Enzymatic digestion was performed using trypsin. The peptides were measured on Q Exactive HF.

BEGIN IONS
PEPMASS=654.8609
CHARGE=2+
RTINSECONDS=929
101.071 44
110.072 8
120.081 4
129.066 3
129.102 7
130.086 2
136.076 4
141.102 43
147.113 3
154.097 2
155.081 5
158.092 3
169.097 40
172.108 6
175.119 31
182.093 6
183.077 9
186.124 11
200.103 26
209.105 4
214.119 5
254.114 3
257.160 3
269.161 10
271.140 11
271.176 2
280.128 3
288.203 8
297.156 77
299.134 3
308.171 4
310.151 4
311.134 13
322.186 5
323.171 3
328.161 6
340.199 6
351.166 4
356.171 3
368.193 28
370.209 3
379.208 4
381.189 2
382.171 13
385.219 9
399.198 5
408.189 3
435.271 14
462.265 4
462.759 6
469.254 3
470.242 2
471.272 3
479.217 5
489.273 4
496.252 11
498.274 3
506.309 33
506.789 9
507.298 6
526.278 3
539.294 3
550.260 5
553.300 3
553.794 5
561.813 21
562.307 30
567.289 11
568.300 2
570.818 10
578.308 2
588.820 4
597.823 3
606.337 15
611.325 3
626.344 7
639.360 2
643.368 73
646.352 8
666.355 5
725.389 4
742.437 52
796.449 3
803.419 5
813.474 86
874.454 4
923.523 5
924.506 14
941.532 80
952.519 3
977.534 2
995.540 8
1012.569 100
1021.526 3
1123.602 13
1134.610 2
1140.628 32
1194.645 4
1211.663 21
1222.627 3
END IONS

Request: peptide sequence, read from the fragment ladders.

A precursor at m/z 654.8609 with charge 2+ means a neutral mass of 1307.707 Da.

y series, C-terminal end first, starting from the mass of water plus a proton (19.018):
y1 175.119: +156.101 = R
y2 288.203: +113.084 = L/I
y3 435.271: +147.068 = F
y4 506.309: +71.038 = A
y5 643.368: +137.059 = H
y6 742.437: +99.069 = V
y7 813.474: +71.037 = A
y8 941.532: +128.058 = Q
y9 1012.569: +71.037 = A
y10 1140.628: +128.059 = Q
y11 1211.663: +71.035 = A
Mass difference, last y ion to MH+: 97.05 = P

b ladder, starting at 1.007 for a proton, read from the N-terminus:
b2 169.097: +168.090 = possibly A + P
b3 297.156: +128.059 = Q
b4 368.193: +71.037 = A
b5 496.252: +128.059 = Q
b6 567.289: +71.037 = A
b7 666.355: +99.066 = V
b8 803.419: +137.064 = H
b9 874.454: +71.035 = A
b10 1021.526: +147.072 = F
b11 1134.610: +113.084 = L/I
Spacing between the final b ion and MH+ minus water: 156.09 = R

The spectrum matches PAQAQAVHAFIR, whose calculated mass is 1307.710 Da. Telling L from I takes more than these masses.

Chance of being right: 99%
Fragment ions: {"imm(Q)": 101.071, "imm(H)": 110.072, "imm(F)": 120.081, "a2": 141.102, "y1-NH3": 158.092, "b2": 169.097, "internal AQ-CO": 172.108, "y1": 175.119, "internal AQ": 200.103, "internal HA": 209.105, "a3": 269.161, "internal AQA": 271.140, "y2-NH3": 271.176, "b3-NH3": 280.128, "y2": 288.203, "b3": 297.156, "internal AVH": 308.171, "internal QAQ": 328.161, "a4": 340.199, "b4-NH3": 351.166, "internal HAF": 356.171, "b4": 368.193, "internal AQAV": 370.209, "internal AVHA": 379.208, "internal AQAQ": 399.198, "y3": 435.271, "y8-NH3^2": 462.759, "internal HAFI": 469.254, "y8^2": 471.272, "b5": 496.252, "y9-NH3^2": 498.274, "y4": 506.309, "y9^2": 506.789, "a6": 539.294, "b6-NH3": 550.260, "y10-NH3^2": 562.307, "b6": 567.289, "y10^2": 570.818, "y11-NH3^2": 597.823, "y11^2": 606.337, "y5-NH3": 626.344, "y5": 643.368, "parent-NH3^2": 646.352, "b7": 666.355, "y6": 742.437, "y7-NH3": 796.449, "b8": 803.419, "y7": 813.474, "b9": 874.454, "y8-NH3": 924.506, "y8": 941.532, "y9-NH3": 995.540, "y9": 1012.569, "b10": 1021.526, "y10-NH3": 1123.602, "b11": 1134.610, "y10": 1140.628, "y11-NH3": 1194.645, "y11": 1211.663}